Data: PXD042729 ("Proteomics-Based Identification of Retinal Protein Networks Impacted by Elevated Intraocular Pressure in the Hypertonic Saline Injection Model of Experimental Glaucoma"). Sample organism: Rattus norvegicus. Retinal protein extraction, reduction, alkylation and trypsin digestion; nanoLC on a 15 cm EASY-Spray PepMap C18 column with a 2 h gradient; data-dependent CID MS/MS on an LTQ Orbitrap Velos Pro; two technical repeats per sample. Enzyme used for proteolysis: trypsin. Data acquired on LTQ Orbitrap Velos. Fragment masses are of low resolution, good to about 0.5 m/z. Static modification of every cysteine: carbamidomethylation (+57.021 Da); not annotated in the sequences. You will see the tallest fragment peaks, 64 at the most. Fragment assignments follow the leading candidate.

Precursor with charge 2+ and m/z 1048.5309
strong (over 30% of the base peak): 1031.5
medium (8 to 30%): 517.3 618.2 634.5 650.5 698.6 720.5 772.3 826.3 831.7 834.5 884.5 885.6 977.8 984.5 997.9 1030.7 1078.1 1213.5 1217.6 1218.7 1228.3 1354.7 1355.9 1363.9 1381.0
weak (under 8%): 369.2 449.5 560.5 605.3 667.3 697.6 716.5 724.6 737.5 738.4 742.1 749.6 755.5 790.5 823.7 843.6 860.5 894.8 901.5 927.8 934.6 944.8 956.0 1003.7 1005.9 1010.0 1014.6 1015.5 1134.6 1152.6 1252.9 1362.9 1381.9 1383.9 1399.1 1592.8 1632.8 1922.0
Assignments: y7-H2O (698.6), y7 (716.5), b7-H2O (724.6), y13²⁺ (742.1), y8 (831.7), y15²⁺ (834.5), y17²⁺ (934.6), b10-H2O (1134.6), b10 (1152.6), y11 (1217.6), y11 13C (1218.7), y12 (1354.7), y12 13C (1355.9), b12-H2O (1362.9), b12-NH3 (1363.9), b18 (1922.0)
Candidate sequences:
1) EVAEQGKHCILDVSANAVR | 0.90
Modified residues: only the fixed ones
Calculated monoisotopic mass: 2095.0480 Da
Error: -0.4 ppm
Intensity explained: 26%
Bond coverage: 9 of 18
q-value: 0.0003
Order not shown by the fragments: E1-V2, A3-E4, Q5-G6, C9-I10, V13-V18